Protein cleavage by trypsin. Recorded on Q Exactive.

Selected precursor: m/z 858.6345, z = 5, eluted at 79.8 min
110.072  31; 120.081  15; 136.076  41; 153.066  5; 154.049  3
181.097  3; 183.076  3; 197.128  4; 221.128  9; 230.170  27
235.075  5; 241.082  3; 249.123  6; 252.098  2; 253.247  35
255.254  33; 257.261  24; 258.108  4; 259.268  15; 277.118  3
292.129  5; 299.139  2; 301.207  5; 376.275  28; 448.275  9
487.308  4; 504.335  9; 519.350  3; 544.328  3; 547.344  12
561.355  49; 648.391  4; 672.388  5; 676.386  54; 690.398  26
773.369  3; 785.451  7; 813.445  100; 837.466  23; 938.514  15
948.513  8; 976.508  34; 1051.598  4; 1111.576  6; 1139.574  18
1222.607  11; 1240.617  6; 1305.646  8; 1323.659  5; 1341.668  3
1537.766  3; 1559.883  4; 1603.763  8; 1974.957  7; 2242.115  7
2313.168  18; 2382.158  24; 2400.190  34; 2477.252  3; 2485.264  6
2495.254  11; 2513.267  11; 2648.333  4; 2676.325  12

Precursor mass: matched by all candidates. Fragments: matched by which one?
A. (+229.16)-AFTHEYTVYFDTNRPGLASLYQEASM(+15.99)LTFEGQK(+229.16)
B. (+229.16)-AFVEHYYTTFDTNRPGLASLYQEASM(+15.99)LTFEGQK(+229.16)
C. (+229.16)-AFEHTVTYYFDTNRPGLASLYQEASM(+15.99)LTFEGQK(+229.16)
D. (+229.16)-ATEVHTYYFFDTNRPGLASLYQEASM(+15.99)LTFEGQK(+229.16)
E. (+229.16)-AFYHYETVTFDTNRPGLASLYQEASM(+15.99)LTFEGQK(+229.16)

B, that is, (+229.16)-AFVEHYYTTFDTNRPGLASLYQEASM(+15.99)LTFEGQK(+229.16).

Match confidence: near certain, 99%
Interpreted peaks:
110.072,imm. H
120.081,imm. F
136.076,imm. Y
221.128,int. TF-CO
230.170,cleaved tag
235.075,int. SM(+15.99)
249.123,int. TF
258.108,int. QE
277.118,int. FE
292.129,int. YQ
301.207,b1
376.275,y1
448.275,b2
487.308,y2-NH3
504.335,y2
519.350,a3
544.328,y3-NH3
547.344,b3
561.355,y3
648.391,a4
672.388,y4-H2O
676.386,b4
690.398,y4
785.451,a5
813.445,b5
837.466,y5
938.514,y6
948.513,a6
976.508,b6
1051.598,y7
1111.576,a7
1139.574,b7
1222.607,b8-H2O
1240.617,b8
1323.659,b9-H2O
1341.668,b9
1603.763,b11
1974.957,b14
2242.115,b17
2313.168,b18
2382.158,b19-H2O
2400.190,b19
2485.264,a20
2495.254,b20-H2O
2513.267,b20
2648.333,a21
2676.325,b21